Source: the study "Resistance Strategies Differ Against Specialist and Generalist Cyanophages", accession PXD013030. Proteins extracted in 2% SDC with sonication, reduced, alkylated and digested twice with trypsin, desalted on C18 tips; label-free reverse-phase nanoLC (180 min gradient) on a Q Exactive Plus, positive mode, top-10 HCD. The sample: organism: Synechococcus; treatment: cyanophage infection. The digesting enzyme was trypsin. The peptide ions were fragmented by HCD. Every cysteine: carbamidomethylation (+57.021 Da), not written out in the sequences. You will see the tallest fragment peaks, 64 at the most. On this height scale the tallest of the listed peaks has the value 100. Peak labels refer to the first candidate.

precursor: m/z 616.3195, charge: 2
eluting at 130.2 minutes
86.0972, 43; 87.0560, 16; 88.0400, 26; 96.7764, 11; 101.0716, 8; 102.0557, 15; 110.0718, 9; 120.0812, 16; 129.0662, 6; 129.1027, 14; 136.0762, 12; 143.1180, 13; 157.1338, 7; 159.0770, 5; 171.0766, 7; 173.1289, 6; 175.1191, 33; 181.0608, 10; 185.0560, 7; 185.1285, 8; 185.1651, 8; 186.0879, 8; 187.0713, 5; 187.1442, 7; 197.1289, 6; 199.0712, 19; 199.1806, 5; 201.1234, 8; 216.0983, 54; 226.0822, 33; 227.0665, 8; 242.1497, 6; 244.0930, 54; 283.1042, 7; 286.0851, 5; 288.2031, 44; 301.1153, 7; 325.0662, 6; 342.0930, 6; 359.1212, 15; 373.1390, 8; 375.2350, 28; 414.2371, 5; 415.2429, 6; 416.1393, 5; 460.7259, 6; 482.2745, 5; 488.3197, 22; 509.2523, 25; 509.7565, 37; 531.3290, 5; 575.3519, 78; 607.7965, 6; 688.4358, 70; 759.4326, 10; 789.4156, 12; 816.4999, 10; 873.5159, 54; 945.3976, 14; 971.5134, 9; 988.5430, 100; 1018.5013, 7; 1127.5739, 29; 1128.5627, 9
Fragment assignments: 86.0972 is Imm-L/I | 87.0560 is a1 | 88.0400 is Imm-D | 101.0716 is Imm-Q | 102.0557 is Imm-E | 173.1289 is internal LS-CO | 175.1191 is y1 | 186.0879 is internal GQ | 201.1234 is internal LS | 216.0983 is a2 | 226.0822 is b2-H2O | 227.0665 is b2-NH3 | 242.1497 is internal QL | 244.0930 is b2 | 288.2031 is y2 | 301.1153 is internal DGQ | 342.0930 is b3-NH3 | 359.1212 is b3 | 375.2350 is y3 | 416.1393 is b4 | 488.3197 is y4 | 575.3519 is y5 | 688.4358 is y6 | 816.4999 is y7 | 873.5159 is y8 | 971.5134 is y9-NH3 | 988.5430 is y9
Proposed peptide: NEDGQLSLSIR
How sure: 99%
Molecular formula: C50H86N16O20
Precursor error: +3.3 ppm
Matched intensity: 67%
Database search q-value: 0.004
Termini: one end was not made by the enzyme
Stretches of unproven order: N1-E2